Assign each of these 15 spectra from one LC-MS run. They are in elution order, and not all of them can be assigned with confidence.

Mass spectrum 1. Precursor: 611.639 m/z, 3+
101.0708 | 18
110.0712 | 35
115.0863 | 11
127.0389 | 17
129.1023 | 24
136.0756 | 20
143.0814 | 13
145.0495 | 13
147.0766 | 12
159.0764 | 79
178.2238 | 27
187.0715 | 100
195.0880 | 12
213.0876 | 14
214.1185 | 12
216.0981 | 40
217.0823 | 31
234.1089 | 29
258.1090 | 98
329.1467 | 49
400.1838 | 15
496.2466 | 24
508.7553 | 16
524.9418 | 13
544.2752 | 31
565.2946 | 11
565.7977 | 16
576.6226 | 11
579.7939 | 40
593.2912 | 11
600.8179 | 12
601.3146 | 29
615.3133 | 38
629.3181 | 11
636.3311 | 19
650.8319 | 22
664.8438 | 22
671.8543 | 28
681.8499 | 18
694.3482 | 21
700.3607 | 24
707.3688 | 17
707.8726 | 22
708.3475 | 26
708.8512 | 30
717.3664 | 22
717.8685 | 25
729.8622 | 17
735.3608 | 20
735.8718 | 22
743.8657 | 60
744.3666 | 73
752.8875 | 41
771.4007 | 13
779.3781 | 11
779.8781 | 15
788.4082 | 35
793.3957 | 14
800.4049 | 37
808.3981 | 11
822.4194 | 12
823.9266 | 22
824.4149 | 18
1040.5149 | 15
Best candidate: DAAAAAGHKTQQAGHAIQS
Estimated probability: 0.99
Matched peaks:
m/z 187.0715: b2
m/z 258.1090: b3
m/z 159.0764: a2
m/z 744.3666: y15-NH3 2+
m/z 743.8657: b16 2+
m/z 329.1467: b4
m/z 752.8875: y15 2+
m/z 216.0981: y2-H2O
m/z 800.4049: b17 2+
m/z 788.4082: y16 2+
m/z 110.0712: imm. H
m/z 217.0823: y2-NH3
m/z 708.8512: y14-NH3 2+
m/z 234.1089: y2
m/z 708.3475: b15 2+
m/z 717.8685: y14 2+ 13C
m/z 717.3664: y14 2+
m/z 823.9266: y17 2+
m/z 101.0708: imm. Q
m/z 681.8499: y13 2+
m/z 400.1838: b5
m/z 1040.5149: y10
m/z 793.3957: b9
m/z 143.0814: int(AA)
m/z 214.1185: int(AAA)
m/z 195.0880: int(GH)
m/z 115.0863: int(AA-CO)

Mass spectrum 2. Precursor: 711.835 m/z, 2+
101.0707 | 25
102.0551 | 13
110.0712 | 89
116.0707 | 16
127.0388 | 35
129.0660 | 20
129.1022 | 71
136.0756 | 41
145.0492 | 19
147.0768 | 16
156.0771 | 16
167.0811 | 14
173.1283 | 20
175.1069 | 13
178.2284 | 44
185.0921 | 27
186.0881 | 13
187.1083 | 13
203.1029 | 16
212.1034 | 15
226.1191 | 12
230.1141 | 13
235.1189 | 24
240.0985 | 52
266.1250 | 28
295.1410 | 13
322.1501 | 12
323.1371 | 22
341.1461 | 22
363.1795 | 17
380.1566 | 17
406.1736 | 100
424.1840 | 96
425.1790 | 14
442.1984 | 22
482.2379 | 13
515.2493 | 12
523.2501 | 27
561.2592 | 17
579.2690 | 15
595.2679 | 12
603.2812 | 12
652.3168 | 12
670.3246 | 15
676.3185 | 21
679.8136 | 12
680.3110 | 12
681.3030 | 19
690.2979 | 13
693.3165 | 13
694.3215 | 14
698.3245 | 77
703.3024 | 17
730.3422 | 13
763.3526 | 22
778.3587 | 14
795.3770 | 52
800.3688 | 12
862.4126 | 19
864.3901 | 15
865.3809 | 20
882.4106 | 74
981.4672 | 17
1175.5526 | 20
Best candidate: [-17.0265]-QQTTVSPHQGQQT
Estimated probability: 0.99
Matched peaks:
m/z 424.1840: b4-H2O
m/z 110.0712: imm. H
m/z 698.3245: y6
m/z 882.4106: y8
m/z 240.0985: b2
m/z 795.3770: y7
m/z 266.1250: int(HQ)
m/z 185.0921: int(SP)
m/z 523.2501: b5-H2O
m/z 101.0707: imm. Q
m/z 235.1189: int(PH)
m/z 341.1461: b3
m/z 323.1371: b3-H2O
m/z 442.1984: b4
m/z 676.3185: int(PHQGQQ)
m/z 865.3809: y8-NH3
m/z 1175.5526: b11
m/z 862.4126: b8
m/z 681.3030: y6-NH3
m/z 561.2592: y5
m/z 363.1795: int(PHQ)
m/z 981.4672: y9
m/z 203.1029: int(TT)
m/z 212.1034: a2
m/z 864.3901: y8-H2O
m/z 579.2690: b11-H2O 2+
m/z 167.0811: int(SP-H2O)
m/z 778.3587: y7-NH3
m/z 175.1069: int(TT-CO)
m/z 230.1141: y2-H2O
m/z 102.0551: y1-H2O
m/z 482.2379: y9-H2O 2+
m/z 187.1083: int(VS)
m/z 186.0881: int(QG)
m/z 680.3110: y6-H2O
m/z 515.2493: b10-H2O 2+
m/z 652.3168: b12 2+
m/z 322.1501: int(SPH)

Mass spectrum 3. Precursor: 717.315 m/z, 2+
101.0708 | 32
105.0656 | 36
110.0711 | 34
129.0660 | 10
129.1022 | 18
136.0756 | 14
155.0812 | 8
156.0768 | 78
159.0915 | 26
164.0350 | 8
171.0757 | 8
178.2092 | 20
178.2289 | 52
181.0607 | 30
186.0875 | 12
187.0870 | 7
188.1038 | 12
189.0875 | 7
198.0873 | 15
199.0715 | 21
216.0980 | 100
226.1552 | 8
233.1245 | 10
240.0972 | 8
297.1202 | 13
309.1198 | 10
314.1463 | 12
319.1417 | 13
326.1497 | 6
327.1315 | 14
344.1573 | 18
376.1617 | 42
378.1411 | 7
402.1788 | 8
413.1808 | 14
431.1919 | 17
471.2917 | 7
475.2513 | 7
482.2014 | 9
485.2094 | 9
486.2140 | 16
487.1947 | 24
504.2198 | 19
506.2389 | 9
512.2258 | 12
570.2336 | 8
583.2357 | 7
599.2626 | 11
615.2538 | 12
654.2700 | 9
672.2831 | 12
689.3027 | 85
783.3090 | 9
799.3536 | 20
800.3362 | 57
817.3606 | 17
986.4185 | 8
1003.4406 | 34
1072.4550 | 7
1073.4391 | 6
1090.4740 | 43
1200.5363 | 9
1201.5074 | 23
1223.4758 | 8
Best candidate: SQQSWQGQQGYH
Estimated probability: 0.99
Matched peaks:
m/z 216.0980: b2
m/z 689.3027: y6
m/z 156.0768: y1
m/z 800.3362: y7-NH3
m/z 1090.4740: y9
m/z 376.1617: y3
m/z 1003.4406: y8
m/z 110.0711: imm. H
m/z 101.0708: imm. Q
m/z 159.0915: imm. W
m/z 487.1947: y4-NH3
m/z 1201.5074: y10-NH3
m/z 199.0715: b2-NH3
m/z 504.2198: y4
m/z 344.1573: b3
m/z 817.3606: y7
m/z 431.1919: b4
m/z 486.2140: y4-H2O
m/z 198.0873: b2-H2O
m/z 136.0756: imm. Y
m/z 413.1808: b4-H2O
m/z 327.1315: b3-NH3
m/z 319.1417: y2
m/z 314.1463: int(QGQ)
m/z 672.2831: y6-NH3
m/z 188.1038: a2
m/z 615.2538: y5-NH3
m/z 186.0875: int(QG)
m/z 599.2626: b5-H2O
m/z 402.1788: int(QSW)
m/z 986.4185: y8-NH3
m/z 1072.4550: y9-H2O
m/z 326.1497: b3-H2O
m/z 1073.4391: y9-NH3

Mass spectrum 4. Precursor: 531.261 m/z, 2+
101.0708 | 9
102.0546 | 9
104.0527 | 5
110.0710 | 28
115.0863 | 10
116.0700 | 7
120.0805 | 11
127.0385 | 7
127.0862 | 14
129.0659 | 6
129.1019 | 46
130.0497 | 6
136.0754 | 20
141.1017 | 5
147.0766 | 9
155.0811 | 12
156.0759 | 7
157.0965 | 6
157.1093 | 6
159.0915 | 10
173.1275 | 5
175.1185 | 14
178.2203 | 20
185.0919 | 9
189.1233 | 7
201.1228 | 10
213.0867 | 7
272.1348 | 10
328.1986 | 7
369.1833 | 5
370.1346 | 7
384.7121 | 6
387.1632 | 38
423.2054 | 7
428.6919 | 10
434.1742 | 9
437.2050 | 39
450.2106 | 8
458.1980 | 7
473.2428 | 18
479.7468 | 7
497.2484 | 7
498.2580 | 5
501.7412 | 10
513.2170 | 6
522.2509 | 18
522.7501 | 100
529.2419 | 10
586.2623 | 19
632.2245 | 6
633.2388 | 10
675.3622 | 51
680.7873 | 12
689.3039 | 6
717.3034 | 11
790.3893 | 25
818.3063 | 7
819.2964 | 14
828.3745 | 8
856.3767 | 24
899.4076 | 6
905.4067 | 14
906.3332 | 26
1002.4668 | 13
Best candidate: RDDAAGMRLG
Estimated probability: 0.99
Matched peaks:
m/z 522.7501: precursor-NH3 2+
m/z 675.3622: y7
m/z 437.2050: b8 2+
m/z 387.1632: b3
m/z 790.3893: y8
m/z 856.3767: b8-NH3
m/z 586.2623: b6
m/z 522.2509: precursor-H2O 2+
m/z 905.4067: y9
m/z 717.3034: b7
m/z 272.1348: b2
m/z 529.2419: b5
m/z 428.6919: b8-NH3 2+
m/z 101.0708: int(AG-CO)
m/z 458.1980: b4
m/z 189.1233: y2
m/z 328.1986: y3-NH3
m/z 370.1346: b3-NH3
m/z 689.3039: a7
m/z 129.0659: int(AG)
m/z 104.0527: imm. M

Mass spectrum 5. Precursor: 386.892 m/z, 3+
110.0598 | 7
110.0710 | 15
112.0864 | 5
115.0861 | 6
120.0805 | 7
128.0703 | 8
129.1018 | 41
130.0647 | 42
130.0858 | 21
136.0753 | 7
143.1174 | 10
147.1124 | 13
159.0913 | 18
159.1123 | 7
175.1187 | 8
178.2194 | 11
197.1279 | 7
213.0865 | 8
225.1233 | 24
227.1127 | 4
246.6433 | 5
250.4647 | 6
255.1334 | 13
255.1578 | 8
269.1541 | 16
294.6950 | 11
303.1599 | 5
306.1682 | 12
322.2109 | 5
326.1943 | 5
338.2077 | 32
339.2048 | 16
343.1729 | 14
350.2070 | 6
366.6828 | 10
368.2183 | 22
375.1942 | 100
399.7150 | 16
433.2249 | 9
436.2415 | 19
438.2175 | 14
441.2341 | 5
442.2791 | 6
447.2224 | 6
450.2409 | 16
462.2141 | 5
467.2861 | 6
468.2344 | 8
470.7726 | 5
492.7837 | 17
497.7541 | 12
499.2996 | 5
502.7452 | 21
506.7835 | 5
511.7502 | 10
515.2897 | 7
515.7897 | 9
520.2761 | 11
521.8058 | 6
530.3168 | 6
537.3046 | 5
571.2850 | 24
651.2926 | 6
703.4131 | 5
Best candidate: [+42.0106]-GSRLDARTLK
Estimated probability: 0.98
Matched peaks:
m/z 129.1018: y1-H2O
m/z 571.2850: b5
m/z 130.0858: y1-NH3
m/z 399.7150: b7 2+
m/z 450.2409: b8 2+
m/z 343.1729: b3
m/z 147.1124: y1
m/z 294.6950: y5 2+
m/z 521.8058: y9-NH3 2+
m/z 530.3168: y9 2+
m/z 506.7835: b9 2+
m/z 441.2341: b8-H2O 2+
m/z 703.4131: y6
m/z 112.0864: imm. R-NH3

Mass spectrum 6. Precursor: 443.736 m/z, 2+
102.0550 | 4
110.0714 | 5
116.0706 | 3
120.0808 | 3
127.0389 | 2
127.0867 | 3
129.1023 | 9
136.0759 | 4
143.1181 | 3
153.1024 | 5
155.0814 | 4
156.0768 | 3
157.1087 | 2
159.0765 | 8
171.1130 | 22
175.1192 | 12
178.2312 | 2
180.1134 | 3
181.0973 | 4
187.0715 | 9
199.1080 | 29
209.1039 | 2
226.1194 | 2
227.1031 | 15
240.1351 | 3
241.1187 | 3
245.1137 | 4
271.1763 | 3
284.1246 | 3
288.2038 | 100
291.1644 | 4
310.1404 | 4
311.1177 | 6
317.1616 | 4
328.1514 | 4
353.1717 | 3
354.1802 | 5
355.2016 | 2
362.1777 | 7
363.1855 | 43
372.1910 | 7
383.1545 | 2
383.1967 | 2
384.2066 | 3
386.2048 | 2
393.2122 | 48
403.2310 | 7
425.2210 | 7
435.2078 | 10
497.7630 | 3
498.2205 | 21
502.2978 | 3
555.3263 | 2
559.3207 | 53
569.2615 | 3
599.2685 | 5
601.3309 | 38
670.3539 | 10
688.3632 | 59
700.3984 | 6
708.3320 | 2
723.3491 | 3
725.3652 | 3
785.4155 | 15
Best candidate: TPEGVDIR
Estimated probability: 0.99
Matched peaks:
m/z 288.2038: y2
m/z 688.3632: y6
m/z 559.3207: y5
m/z 393.2122: y7 2+
m/z 199.1080: b2
m/z 171.1130: a2
m/z 498.2205: int(PEGVD)
m/z 227.1031: int(PE)
m/z 785.4155: y7
m/z 175.1192: y1
m/z 670.3539: y6-H2O
m/z 187.0715: int(EG)
m/z 159.0765: int(EG-CO)
m/z 403.2310: y3
m/z 599.2685: b6
m/z 328.1514: b3
m/z 102.0550: imm. E
m/z 181.0973: b2-H2O
m/z 310.1404: b3-H2O
m/z 502.2978: y4
m/z 384.2066: y7-H2O 2+
m/z 271.1763: y2-NH3
m/z 284.1246: int(PEG)
m/z 157.1087: y1-H2O
m/z 386.2048: y3-NH3

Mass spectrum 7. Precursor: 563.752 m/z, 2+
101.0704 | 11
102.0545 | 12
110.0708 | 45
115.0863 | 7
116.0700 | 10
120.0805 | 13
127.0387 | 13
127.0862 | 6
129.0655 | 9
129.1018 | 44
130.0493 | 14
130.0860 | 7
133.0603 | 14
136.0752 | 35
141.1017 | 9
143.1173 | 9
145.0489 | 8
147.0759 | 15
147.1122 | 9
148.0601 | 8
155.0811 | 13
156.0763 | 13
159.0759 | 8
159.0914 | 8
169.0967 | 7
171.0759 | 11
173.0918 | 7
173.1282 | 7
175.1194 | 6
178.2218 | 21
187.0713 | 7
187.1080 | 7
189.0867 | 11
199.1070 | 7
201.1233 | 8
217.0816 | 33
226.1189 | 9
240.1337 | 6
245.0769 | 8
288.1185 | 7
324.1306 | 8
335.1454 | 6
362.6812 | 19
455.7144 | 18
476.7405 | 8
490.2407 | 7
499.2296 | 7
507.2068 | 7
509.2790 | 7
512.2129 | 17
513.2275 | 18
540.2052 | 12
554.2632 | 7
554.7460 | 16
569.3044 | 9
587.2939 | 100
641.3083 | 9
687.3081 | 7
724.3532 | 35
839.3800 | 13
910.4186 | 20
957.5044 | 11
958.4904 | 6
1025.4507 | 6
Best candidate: TDADHPRWE
Estimated probability: 0.98
Matched peaks:
m/z 587.2939: y4
m/z 110.0708: imm. H
m/z 724.3532: y5
m/z 217.0816: b2
m/z 910.4186: y7
m/z 362.6812: y5 2+
m/z 513.2275: y8 2+
m/z 455.7144: y7 2+
m/z 512.2129: a5
m/z 554.7460: precursor-H2O 2+
m/z 130.0493: y1-H2O
m/z 839.3800: y6
m/z 102.0545: imm. E
m/z 540.2052: b5
m/z 189.0867: a2
m/z 159.0759: int(DA-CO)
m/z 324.1306: int(ADH)
m/z 148.0601: y1
m/z 159.0914: imm. W
m/z 187.0713: int(DA)
m/z 288.1185: b3
m/z 490.2407: y3
m/z 1025.4507: y8

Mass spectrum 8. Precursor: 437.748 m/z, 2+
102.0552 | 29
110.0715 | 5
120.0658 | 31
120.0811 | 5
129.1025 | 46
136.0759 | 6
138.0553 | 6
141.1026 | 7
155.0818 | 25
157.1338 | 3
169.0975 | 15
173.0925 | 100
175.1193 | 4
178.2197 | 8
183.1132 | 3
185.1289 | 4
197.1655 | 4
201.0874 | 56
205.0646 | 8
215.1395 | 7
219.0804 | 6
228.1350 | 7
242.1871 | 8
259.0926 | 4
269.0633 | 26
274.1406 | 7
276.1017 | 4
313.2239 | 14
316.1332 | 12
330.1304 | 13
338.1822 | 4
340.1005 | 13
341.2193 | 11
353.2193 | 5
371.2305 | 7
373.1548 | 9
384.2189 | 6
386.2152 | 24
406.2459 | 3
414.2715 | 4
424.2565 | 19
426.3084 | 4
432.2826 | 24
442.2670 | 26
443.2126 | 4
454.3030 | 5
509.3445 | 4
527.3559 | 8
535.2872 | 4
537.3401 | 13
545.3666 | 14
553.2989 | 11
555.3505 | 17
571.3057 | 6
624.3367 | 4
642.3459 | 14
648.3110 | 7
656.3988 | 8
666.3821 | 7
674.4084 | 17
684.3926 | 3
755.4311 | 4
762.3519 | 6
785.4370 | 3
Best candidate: AEEIKALT
Estimated probability: 0.95
Matched peaks:
m/z 173.0925: a2
m/z 201.0874: b2
m/z 120.0658: y1
m/z 102.0552: y1-H2O
m/z 442.2670: int(EIKA)
m/z 432.2826: y4
m/z 674.4084: y6
m/z 313.2239: int(IKA)
m/z 545.3666: y5
m/z 642.3459: b6
m/z 330.1304: b3
m/z 553.2989: b5-H2O
m/z 656.3988: y6-H2O
m/z 242.1871: int(IK)
m/z 527.3559: y5-H2O
m/z 371.2305: int(EIK)
m/z 215.1395: y2-H2O
m/z 571.3057: b5
m/z 353.2193: int(EIK-H2O)
m/z 624.3367: b6-H2O
m/z 426.3084: int(IKAL)
m/z 755.4311: b7
m/z 259.0926: int(EE)
m/z 414.2715: y4-H2O
m/z 443.2126: b4
m/z 185.1289: int(AL)
m/z 157.1338: int(AL-CO)
m/z 785.4370: y7-H2O

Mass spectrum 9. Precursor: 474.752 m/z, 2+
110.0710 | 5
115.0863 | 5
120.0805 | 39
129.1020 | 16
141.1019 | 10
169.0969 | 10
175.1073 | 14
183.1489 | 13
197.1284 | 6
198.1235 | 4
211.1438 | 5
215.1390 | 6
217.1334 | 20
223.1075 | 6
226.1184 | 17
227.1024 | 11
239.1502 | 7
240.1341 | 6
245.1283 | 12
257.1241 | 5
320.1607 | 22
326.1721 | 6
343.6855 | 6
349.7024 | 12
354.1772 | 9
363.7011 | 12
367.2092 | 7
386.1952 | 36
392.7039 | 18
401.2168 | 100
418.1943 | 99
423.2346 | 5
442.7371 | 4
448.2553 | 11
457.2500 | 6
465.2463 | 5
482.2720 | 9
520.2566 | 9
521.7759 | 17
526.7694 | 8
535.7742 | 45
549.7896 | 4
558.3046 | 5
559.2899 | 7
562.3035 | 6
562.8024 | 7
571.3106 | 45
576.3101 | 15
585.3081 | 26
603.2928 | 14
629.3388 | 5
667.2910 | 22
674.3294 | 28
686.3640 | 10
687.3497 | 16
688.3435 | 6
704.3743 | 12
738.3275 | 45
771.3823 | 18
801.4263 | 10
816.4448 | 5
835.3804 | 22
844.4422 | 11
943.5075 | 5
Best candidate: FPQQKPFG
Estimated probability: 0.98
Matched peaks:
m/z 401.2168: y7 2+
m/z 120.0805: imm. F
m/z 320.1607: y3
m/z 217.1334: a2
m/z 392.7039: y7-NH3 2+
m/z 687.3497: y6-NH3
m/z 576.3101: y5
m/z 704.3743: y6
m/z 245.1283: b2
m/z 363.7011: b6 2+
m/z 448.2553: y4
m/z 801.4263: y7
m/z 354.1772: int(PQQ)
m/z 482.2720: int(PQQK)
m/z 559.2899: y5-NH3
m/z 223.1075: y2
m/z 629.3388: b5

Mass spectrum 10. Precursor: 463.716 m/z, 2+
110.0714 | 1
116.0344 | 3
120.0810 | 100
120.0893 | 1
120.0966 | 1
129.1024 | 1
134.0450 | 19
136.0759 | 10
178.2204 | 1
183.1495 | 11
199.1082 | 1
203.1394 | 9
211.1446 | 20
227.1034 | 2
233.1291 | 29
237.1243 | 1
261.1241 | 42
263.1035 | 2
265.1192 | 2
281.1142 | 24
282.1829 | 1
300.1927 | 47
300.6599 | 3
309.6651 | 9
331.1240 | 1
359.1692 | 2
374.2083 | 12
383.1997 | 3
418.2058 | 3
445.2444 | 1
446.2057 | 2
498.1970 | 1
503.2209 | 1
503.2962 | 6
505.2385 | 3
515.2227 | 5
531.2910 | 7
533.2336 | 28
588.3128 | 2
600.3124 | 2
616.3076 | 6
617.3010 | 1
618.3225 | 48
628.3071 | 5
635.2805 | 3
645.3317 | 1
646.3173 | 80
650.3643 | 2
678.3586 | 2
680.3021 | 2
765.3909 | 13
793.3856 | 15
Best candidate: DSRSSIFD
Estimated probability: 0.90
Matched peaks:
m/z 120.0810: imm. F
m/z 646.3173: b6
m/z 618.3225: a6
m/z 533.2336: b5
m/z 281.1142: y2
m/z 134.0450: y1
m/z 793.3856: b7
m/z 765.3909: a7
m/z 628.3071: b6-H2O
m/z 515.2227: b5-H2O
m/z 505.2385: a5
m/z 116.0344: y1-H2O
m/z 418.2058: a4
m/z 359.1692: b3
m/z 263.1035: y2-H2O
m/z 446.2057: b4

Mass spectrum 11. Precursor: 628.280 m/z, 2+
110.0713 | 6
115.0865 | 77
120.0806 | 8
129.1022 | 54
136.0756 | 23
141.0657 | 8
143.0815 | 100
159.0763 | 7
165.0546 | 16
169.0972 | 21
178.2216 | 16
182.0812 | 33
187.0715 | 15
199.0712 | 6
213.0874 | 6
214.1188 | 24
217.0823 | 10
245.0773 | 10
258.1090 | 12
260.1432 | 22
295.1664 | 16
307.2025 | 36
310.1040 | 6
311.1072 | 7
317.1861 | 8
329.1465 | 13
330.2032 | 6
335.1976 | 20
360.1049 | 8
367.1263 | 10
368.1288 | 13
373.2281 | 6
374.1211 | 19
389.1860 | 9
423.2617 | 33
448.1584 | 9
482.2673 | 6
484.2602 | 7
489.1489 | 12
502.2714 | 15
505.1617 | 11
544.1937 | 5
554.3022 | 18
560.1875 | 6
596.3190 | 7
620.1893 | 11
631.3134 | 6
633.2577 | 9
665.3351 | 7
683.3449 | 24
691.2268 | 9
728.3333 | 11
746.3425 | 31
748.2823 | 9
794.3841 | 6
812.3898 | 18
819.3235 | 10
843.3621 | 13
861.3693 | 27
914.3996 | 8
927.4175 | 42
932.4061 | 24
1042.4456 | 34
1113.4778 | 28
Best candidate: AAADDEEMKLY
Estimated probability: 0.99
Matched peaks:
m/z 143.0815: b2
m/z 115.0865: a2
m/z 927.4175: y7
m/z 1042.4456: y8
m/z 182.0812: y1
m/z 423.2617: y3
m/z 1113.4778: y9
m/z 214.1188: b3
m/z 683.3449: y5
m/z 136.0756: imm. Y
m/z 260.1432: int(MK)
m/z 374.1211: int(DEE)
m/z 554.3022: y4
m/z 812.3898: y6
m/z 295.1664: y2
m/z 187.0715: int(AD)
m/z 502.2714: int(EMKL)
m/z 329.1465: b4
m/z 258.1090: int(AAD)
m/z 489.1489: int(DDEE)
m/z 505.1617: int(DEEM)
m/z 217.0823: int(DE-CO)
m/z 245.0773: int(DE)
m/z 389.1860: int(EMK)
m/z 360.1049: int(DDE)
m/z 159.0763: int(AD-CO)
m/z 665.3351: y5-H2O
m/z 794.3841: y6-H2O
m/z 373.2281: int(MKL)

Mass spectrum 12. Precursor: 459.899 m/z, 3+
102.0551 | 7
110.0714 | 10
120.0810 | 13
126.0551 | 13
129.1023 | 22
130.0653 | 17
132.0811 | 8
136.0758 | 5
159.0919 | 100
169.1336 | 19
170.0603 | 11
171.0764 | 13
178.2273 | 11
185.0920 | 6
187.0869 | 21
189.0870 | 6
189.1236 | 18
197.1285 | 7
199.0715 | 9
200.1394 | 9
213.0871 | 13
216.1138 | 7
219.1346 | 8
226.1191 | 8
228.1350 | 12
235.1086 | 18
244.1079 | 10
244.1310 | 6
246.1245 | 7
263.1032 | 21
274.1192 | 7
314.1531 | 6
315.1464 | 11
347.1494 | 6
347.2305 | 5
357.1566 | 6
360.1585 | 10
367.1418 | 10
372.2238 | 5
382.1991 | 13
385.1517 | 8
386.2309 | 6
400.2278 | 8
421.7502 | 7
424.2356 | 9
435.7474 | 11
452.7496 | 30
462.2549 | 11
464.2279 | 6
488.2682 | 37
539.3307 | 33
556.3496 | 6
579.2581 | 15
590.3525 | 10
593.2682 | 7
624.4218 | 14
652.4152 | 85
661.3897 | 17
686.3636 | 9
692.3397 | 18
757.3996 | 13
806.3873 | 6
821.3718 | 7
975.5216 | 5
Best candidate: ESWAGWAKDKIS
Estimated probability: 0.99
Matched peaks:
m/z 159.0919: imm. W
m/z 488.2682: y9 2+
m/z 452.7496: y8 2+
m/z 661.3897: y6
m/z 315.1464: int(WAG)
m/z 462.2549: y4
m/z 590.3525: y5
m/z 199.0715: b2-H2O
m/z 424.2356: y7 2+
m/z 219.1346: y2
m/z 385.1517: b3-H2O
m/z 102.0551: a1
m/z 189.0870: a2
m/z 372.2238: int(KDK)
m/z 975.5216: y9
m/z 347.2305: y3

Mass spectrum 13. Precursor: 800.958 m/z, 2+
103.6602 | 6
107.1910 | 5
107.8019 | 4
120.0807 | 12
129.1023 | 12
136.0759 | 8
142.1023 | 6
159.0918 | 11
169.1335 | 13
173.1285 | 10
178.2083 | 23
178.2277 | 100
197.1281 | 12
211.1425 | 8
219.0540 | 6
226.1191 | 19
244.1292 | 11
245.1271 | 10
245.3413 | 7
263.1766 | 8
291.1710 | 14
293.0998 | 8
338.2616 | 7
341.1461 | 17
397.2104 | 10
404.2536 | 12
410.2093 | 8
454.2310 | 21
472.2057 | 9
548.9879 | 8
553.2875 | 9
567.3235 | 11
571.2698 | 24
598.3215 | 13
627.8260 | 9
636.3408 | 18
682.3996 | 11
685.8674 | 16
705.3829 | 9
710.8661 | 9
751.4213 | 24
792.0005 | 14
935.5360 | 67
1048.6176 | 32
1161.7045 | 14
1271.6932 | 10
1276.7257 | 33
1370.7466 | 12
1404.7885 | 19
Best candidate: VPQDIIPRPAPADVL
Estimated probability: 0.99
Matched peaks:
m/z 935.5360: y9
m/z 1276.7257: y12
m/z 1048.6176: y10
m/z 751.4213: y14 2+
m/z 454.2310: int(PQDI)
m/z 1404.7885: y13
m/z 341.1461: int(PQD)
m/z 685.8674: b13 2+
m/z 1161.7045: y11
m/z 169.1335: a2
m/z 197.1281: b2
m/z 1370.7466: b13
m/z 567.3235: y6-H2O

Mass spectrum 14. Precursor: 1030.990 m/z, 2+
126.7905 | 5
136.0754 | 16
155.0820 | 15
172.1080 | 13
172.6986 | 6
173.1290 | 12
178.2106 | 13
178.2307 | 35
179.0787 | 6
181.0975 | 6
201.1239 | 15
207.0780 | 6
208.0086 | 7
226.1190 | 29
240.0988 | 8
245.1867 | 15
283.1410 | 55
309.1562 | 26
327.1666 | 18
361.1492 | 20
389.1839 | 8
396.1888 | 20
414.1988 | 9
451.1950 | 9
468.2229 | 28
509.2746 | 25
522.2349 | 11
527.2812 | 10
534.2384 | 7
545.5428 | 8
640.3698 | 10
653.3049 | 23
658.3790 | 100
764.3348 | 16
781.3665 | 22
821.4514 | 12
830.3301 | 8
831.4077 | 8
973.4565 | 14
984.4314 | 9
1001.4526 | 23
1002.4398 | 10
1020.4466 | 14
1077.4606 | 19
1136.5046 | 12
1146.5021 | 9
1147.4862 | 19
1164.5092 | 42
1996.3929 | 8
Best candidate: [-17.0265]-QQPGQGQGQQGYYPGATSLL
Estimated probability: 0.90
Matched peaks:
m/z 658.3790: y7
m/z 283.1410: int(QPG)
m/z 226.1190: int(PGA)
m/z 468.2229: int(PGQGQ)
m/z 309.1562: a3
m/z 1077.4606: b11
m/z 327.1666: int(PGAT)
m/z 764.3348: b8
m/z 136.0754: imm. Y
m/z 245.1867: y2
m/z 1020.4466: b10
m/z 821.4514: y8
m/z 522.2349: b5
m/z 527.2812: int(PGATSL)
m/z 1002.4398: b10-H2O
m/z 640.3698: y7-H2O
m/z 414.1988: int(PGATS)
m/z 389.1839: int(YPGA)
m/z 240.0988: b2

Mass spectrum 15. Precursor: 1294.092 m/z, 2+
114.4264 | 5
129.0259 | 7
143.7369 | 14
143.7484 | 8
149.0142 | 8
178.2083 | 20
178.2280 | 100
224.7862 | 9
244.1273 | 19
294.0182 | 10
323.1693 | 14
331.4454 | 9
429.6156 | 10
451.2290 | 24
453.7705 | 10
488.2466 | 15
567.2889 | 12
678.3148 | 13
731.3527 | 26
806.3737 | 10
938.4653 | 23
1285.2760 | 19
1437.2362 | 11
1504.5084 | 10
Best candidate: unknown

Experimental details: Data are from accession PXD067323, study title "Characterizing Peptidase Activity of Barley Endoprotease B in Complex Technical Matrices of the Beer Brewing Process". The study's record names Hordeum vulgare subsp. vulgare and Komagataella phaffii. The study characterises the cleavage specificity of recombinant barley endoprotease B, secreted by Komagataella phaffii, in four brewing matrices (raw barley, malt, wort and beer). Matrix extracts were incubated in triplicate with the enzyme or with water as a reference. Released peptides were analysed by peptidomics to derive cleavage motifs and gluten peptide hydrolysis. Barley, malt, wort and beer extracts buffer-exchanged (10 kDa), incubated with r-HvEPB or water (42 °C, 24 h), heat-inactivated; <10 kDa peptidome permeate collected, dried; LC-MS/MS on Orbitrap Fusion Lumos. The peptides went into the measurement without being digested by a protease. The mass spectrometer used was Orbitrap Fusion Lumos, with HCD as the fragmentation method.